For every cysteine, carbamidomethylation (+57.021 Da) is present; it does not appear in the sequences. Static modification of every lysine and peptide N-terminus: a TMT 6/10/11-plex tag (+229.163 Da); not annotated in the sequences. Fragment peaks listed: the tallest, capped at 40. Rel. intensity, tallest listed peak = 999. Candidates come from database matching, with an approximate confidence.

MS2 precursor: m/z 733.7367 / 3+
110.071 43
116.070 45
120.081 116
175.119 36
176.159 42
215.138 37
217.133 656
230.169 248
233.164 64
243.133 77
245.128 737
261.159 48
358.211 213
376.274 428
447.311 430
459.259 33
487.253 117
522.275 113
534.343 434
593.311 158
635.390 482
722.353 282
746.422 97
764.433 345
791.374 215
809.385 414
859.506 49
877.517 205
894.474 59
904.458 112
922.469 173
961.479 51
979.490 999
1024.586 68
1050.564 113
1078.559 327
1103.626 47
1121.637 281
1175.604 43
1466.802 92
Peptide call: EYAESLGVPFLETSAK
Match confidence: 0.99
Chemical formula: C95[13C]8H161N19[15N]2O31; Cleavages seen: 14 of 15; Taxon: Nematostella vectensis; Measured neutral mass: 2198.188 Da; Residues whose order the peaks leave open: E1-Y2
Fragment ions:
ion	m/z
y1	376.27
y2	447.31
y3	534.34
y4	635.39
y5	764.43
y6	877.52
y7	1024.59
y8	1121.64
b2	522.28
b3	593.31
b4	722.35
b5	809.39
b6	922.47
b7	979.49
b8	1078.56
b9	1175.60
y5-H2O	746.42
y6-H2O	859.51
y8-H2O	1103.63
b5-H2O	791.37
b6-H2O	904.46
b7-H2O	961.48
a6	894.47
a8	1050.56
int(LE-CO)	215.14
int(PF-CO)	217.13
int(FL-CO)	233.16
int(LE)	243.13
int(PF)	245.13
int(FL)	261.16
int(PFL)	358.21
int(PFLE)	487.25
imm F	120.08
cleaved tag	230.17

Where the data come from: Derived from Nematostella vectensis. Conditions of this sample: material: decellularized mesoglea (extracellular matrix). The peptides result from digestion with trypsin. Data were collected on Q Exactive.